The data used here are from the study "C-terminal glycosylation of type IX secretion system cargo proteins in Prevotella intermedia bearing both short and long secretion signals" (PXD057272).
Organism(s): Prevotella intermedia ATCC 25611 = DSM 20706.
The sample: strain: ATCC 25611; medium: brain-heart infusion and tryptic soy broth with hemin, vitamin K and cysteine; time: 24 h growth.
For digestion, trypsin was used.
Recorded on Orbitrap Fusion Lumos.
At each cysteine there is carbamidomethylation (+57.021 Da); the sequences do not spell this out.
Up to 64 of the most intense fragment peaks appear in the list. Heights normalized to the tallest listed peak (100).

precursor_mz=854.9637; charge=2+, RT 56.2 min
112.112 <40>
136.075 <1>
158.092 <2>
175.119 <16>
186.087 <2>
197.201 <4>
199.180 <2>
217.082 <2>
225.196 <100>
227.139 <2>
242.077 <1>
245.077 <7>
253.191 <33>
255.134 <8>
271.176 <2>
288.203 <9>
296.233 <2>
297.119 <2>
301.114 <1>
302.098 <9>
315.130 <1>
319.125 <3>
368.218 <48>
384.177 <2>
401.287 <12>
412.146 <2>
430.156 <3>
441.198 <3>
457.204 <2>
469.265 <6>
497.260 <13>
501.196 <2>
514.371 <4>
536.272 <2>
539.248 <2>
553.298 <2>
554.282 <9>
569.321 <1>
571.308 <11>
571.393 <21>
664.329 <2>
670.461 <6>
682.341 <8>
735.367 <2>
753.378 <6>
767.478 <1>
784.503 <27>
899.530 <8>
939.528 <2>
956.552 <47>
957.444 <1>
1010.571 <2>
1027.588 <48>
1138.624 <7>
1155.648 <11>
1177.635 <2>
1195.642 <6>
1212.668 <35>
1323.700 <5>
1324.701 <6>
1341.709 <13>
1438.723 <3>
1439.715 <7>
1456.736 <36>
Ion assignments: 112.112: a1+, 158.092: y1-NH3+, 175.119: y1+, 186.087: int(GQ), 217.082: int(DE-CO), 225.196: a2+, 245.077: int(DE), 253.191: b2+, 271.176: y2-NH3+, 288.203: y2+, 297.119: int(EGQ-H2O), 302.098: int(DEG), 315.130: int(EGQ), 368.218: b3+, 401.287: y3+, 430.156: int(DEGQ), 469.265: a4+, 497.260: b4+, 514.371: y4+, 536.272: b5-H2O+, 554.282: b5+, 569.321: y11-H2O++, 571.393: y5+, 664.329: b6-H2O+, 670.461: y6+, 682.341: b6+, 735.367: b7-H2O+, 753.378: b7+, 767.478: y7-NH3+, 784.503: y7+, 899.530: y8+, 939.528: y9-NH3+, 956.552: y9+, 1010.571: y10-NH3+, 1027.588: y10+, 1138.624: y11-NH3+, 1155.648: y11+, 1195.642: y12-NH3+, 1212.668: y12+, 1323.700: y13-H2O+, 1324.701: y13-H2O+ M+1, 1341.709: y13+, 1438.723: y14-H2O+, 1439.715: y14-NH3+, 1456.736: y14+
Top candidate: (+26.02)-LLDEGQAGDNVGLLLR, probability 0.75
Measured neutral mass: 1707.913 Da